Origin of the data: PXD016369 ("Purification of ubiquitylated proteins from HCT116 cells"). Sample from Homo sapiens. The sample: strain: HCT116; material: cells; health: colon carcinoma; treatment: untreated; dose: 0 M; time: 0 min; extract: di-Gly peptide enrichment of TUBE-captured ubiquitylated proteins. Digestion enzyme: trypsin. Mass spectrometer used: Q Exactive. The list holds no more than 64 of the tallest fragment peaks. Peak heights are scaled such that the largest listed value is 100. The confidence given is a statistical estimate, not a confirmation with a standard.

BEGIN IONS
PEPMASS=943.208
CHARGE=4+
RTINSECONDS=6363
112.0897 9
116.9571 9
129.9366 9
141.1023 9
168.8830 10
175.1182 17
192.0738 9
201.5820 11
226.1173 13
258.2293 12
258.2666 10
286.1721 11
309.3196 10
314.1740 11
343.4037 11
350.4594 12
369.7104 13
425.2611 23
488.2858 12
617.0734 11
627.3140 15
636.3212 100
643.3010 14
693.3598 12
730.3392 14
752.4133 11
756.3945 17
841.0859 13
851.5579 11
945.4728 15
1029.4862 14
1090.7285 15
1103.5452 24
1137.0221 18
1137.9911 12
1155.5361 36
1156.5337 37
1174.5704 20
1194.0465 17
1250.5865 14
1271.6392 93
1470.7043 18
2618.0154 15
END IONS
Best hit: (+42.01)-SAIQNLHSFDPFADASK(+114.04)GDDLLPAGTEDYIHIR (good)
Modifications: acetylation on the N-terminus and a diglycine remnant of ubiquitin on K17
Bond coverage: 10 of 32
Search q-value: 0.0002
Protein: Eukaryotic translation initiation factor 1 (EIF1, P41567)
Location: 2-34
Observed mass: 3768.803 Da
Order not shown by the fragments: S1-I3, Q4-D10, P11-A13, D14-D20, G25-T26, E27-I30, H31-I32
Matched peaks:
y1 175.12
y3 425.26
y7 945.47
y9 1103.55
y10 1174.57
y11 1271.64
y11^2 636.32
b3 314.17
b10 1155.54
b13 1470.70
b20^2 1137.02
y8-NH3 1029.49
y11-H2O^2 627.31
y22-H2O^2 1250.59
a3 286.17
PAG internal 226.12
b10 isotope 1156.53